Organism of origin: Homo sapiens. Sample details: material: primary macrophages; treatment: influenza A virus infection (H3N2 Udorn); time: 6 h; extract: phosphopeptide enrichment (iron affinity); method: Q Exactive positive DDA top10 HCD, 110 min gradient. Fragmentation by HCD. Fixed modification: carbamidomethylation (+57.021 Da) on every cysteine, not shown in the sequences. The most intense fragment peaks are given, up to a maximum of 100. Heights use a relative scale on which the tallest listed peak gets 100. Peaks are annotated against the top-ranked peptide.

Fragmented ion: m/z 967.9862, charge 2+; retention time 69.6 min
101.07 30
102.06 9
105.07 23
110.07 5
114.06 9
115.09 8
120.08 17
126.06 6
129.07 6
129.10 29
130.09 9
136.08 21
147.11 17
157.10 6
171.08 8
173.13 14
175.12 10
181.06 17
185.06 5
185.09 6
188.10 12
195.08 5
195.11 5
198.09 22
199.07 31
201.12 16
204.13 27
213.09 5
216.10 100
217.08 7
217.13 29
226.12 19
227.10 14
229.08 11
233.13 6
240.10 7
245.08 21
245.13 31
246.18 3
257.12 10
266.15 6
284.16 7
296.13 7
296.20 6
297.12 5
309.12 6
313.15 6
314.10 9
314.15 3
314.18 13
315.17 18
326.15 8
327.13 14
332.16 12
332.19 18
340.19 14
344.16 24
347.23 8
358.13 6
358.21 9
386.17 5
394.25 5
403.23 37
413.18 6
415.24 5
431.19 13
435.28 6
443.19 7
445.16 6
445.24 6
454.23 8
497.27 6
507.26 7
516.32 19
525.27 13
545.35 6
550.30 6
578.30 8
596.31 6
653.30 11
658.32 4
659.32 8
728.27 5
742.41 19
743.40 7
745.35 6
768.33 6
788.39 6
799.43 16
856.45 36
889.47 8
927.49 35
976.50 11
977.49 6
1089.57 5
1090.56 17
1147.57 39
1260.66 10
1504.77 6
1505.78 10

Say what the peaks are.
147.11 y1 +K, 204.13 y2 +G, 332.19 y3 +Q, 403.23 y4 +A, 516.32 y5 +L, 742.41 y7 +PE, 799.43 y8 +G, 856.45 y9 +G, 927.49 y10 +A, 1090.56 y11 +Y, 1147.57 y12 +G, 1260.66 y13 +L, 1504.77 y15 +PF, 216.10 b2 +SQ, 344.16 b3 +Q, 431.19 b4 +S, 788.39 b7 +PFL, 129.10 y1-H2O, 130.09 y1-NH3, 314.18 y3-H2O, 315.17 y3-NH3, 198.09 b2-H2O, 199.07 b2-NH3, 326.15 b3-H2O, 327.13 b3-NH3, 413.18 b4-H2O, 188.10 a2, 129.07 AG internal, 157.10 SP-CO internal, 185.09 SP internal, 217.13 PF-CO internal, 227.10 PE internal, 245.13 PF internal, 257.12 QQ internal, 313.15 QSP internal, 314.15 SPF-H2O internal, 332.16 SPF internal, 340.19 PEL internal, 358.21 PFL internal, 445.24 SPFL internal, 578.30 PFLGY internal, 596.31 PELAQG internal, 101.07 imm. Q, 102.06 imm. E, 120.08 imm. F, 136.08 imm. Y, 1505.78 y15+i

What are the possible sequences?
SQQSPFLGYAGGPELAQGK
Probability correct: 99%
Alternatives: none

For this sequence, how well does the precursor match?
The theoretical m/z is 967.9840, which gives an error of +2.3 ppm.

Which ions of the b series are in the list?
b2, b3, b4 and b7.